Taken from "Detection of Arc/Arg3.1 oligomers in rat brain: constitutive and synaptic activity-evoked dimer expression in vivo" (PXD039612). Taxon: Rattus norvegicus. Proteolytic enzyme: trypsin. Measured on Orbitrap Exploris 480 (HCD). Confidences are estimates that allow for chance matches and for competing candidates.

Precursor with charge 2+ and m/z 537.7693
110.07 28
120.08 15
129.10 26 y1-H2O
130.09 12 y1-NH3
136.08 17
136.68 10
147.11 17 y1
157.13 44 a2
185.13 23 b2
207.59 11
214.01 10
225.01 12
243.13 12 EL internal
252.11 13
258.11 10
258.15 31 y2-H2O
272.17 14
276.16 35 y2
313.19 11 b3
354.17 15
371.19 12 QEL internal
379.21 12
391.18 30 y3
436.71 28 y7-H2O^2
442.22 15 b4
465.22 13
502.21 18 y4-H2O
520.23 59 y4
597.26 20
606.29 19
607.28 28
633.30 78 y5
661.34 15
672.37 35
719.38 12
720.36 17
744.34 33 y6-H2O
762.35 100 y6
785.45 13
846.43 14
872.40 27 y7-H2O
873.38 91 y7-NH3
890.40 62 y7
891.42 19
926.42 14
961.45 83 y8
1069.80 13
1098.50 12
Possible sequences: {"LAQELEDEK": "99%"}
Mods: none | Error: -0.0 ppm | Matched intensity: 67% | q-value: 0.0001 | Observed mass: 1073.524 Da